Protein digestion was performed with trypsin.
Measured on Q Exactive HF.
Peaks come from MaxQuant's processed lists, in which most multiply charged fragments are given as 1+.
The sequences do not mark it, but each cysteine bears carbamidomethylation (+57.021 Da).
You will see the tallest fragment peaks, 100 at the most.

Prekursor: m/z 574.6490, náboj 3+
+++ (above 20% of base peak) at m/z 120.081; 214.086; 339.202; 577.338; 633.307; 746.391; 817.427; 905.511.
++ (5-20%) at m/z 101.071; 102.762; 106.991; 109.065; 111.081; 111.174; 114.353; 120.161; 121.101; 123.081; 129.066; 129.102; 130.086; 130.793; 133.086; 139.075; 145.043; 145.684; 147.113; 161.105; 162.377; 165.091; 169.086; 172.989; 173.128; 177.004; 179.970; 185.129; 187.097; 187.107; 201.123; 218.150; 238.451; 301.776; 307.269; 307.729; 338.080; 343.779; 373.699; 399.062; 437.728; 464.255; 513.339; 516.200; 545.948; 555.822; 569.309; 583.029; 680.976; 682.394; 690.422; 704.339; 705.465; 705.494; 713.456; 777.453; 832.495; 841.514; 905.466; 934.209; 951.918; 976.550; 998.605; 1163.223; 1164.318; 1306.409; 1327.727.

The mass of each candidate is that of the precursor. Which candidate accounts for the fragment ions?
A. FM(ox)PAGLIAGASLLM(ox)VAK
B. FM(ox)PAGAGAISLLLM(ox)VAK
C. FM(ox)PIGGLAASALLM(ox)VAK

Answer: A (FM(ox)PAGLIAGASLLM(ox)VAK). Matched fragment ions of the b and y series: 11 for A, 5 for B and 5 for C.

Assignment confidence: 99%
Annotated peaks:
| m/z | ion |
|---|---|
| 120.081 | imm. F |
| 129.102 | y1-H2O |
| 130.086 | y1-NH3 |
| 147.113 | y1 |
| 201.123 | y2-NH3 |
| 218.150 | y2 |
| 339.202 | int PAGL |
| 464.255 | y4 |
| 513.339 | y5-CH4SO |
| 569.309 | b6-CH4SO |
| 577.338 | y5 |
| 633.307 | b6 |
| 682.394 | b7-CH4SO |
| 690.422 | y6 |
| 713.456 | y7-CH4SO |
| 746.391 | b7 |
| 777.453 | y7 |
| 817.427 | b8 |
| 841.514 | y9-CH4SO |
| 905.511 | y9 |
| 976.550 | y10 |